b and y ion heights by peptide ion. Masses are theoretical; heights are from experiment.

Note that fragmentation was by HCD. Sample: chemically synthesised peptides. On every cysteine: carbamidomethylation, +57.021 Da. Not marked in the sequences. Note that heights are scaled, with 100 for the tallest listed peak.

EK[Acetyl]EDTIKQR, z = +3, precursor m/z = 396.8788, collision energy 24
175.1190 <4> <y1>
216.1399 <5> <y3++>
272.6819 <4> <y4++>
300.1554 <3> <b2>
303.1775 <11> <y2>
323.2057 <30> <y5++>
380.7192 <44> <y6++>
431.2725 <29> <y3>
445.2405 <100> <y7++>
530.2933 <14> <y8++>
544.3566 <5> <y4>
645.4042 <2> <y5>
760.4312 <2> <y6>

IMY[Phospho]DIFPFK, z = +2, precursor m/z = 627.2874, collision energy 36
147.1128 <22> <y1>
245.1318 <27> <b2>
294.1812 <19> <y2>
391.2340 <100> <y3>
488.1615 <7> <b3>
538.3024 <25> <y4>
570.7454 <2> <y8++>
603.1884 <29> <b4>
651.3865 <8> <y5>
716.2725 <2> <b5>
766.4134 <8> <y6>
863.3409 <2> <b6>
1009.4431 <21> <y7>
1140.4835 <16> <y8>

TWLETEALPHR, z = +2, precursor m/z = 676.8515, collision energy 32
175.1190 <15> <y1>
288.1343 <93> <b2>
312.1779 <3> <y2>
401.2183 <13> <b3>
409.2306 <56> <y3>
412.2247 <2> <y7++>
522.3147 <15> <y4>
530.2609 <4> <b4>
533.2880 <4> <y9++>
593.3518 <29> <y5>
631.3086 <2> <b5>
722.3944 <22> <y6>
823.4421 <61> <y7>
952.4847 <77> <y8>
1065.5687 <100> <y9>

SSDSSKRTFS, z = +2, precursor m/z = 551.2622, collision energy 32
106.0499 <23> <y1>
175.0713 <63> <b2>
290.0983 <23> <b3>
363.2007 <13> <y6++>
377.1303 <8> <b4>
406.7167 <63> <y7++>
425.2067 <11> <b8++>
464.2302 <72> <y8++>
498.7409 <41> <b9++>
507.7462 <100> <y9++>
510.2671 <32> <y4>
638.3621 <36> <y5>
725.3940 <58> <y6>
748.3584 <15> <b7>
812.4261 <73> <y7>
927.4531 <94> <y8>
1014.4850 <13> <y9>

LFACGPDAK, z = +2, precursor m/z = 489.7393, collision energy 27
147.1128 <2> <y1>
218.1499 <8> <y2>
261.1598 <29> <b2>
324.1445 <2> <y6++>
332.1969 <6> <b3>
359.6631 <4> <y7++>
430.2296 <3> <y4>
433.1973 <6> <y8++>
487.2511 <16> <y5>
647.2817 <23> <y6>
718.3188 <100> <y7>
761.3287 <1> <b7>
865.3873 <23> <y8>